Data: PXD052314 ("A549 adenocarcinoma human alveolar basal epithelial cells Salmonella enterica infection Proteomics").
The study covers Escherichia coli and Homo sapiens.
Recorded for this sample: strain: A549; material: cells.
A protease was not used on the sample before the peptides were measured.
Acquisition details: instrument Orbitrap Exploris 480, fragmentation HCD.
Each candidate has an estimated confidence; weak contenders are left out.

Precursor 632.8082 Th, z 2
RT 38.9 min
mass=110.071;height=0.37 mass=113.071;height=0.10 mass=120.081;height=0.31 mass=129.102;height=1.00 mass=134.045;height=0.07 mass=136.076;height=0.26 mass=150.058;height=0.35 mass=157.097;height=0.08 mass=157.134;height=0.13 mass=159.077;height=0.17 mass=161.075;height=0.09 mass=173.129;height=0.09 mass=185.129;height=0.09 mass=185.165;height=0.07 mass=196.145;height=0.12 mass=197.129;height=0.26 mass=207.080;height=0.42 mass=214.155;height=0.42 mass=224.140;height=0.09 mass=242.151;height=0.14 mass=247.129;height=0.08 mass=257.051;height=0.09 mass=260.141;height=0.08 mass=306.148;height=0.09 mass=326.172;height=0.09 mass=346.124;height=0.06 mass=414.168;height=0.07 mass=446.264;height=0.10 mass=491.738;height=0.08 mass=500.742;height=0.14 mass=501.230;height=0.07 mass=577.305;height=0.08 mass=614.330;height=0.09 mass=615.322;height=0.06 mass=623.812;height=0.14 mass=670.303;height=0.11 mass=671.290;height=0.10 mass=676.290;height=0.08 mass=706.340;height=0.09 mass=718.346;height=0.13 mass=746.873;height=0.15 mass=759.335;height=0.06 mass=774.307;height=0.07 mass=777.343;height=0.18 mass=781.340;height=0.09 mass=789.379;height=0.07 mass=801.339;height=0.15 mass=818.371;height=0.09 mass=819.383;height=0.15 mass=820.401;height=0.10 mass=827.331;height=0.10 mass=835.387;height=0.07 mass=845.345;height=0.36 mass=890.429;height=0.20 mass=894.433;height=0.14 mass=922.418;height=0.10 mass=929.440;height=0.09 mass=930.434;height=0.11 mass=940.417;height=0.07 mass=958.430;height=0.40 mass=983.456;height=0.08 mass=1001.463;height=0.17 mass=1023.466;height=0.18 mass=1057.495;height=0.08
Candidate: QLTSEEMKAID
Posterior probability: 99%
Mods: none | Precursor error: +0.1 ppm | Bond coverage: 8 of 10 | Measured neutral mass: 1263.602 Da | Order taken from the database: Q1-L2, K8-A9
Fragment ions:
mz,ion
134.045,y1
214.155,a2
224.140,b2-H2O
242.151,b2
247.129,y2
326.172,b3-NH3
346.124,SEE internal
446.264,y4
500.742,b9-H2O²⁺
501.230,b9-NH3²⁺
577.305,y5
623.812,precursor-H2O²⁺
670.303,b6-H2O
671.290,b6-NH3
706.340,y6
801.339,b7-H2O
818.371,y7-NH3
835.387,y7
922.418,y8
929.440,b8-H2O
930.434,b8-NH3
1001.463,b9-NH3
1023.466,y9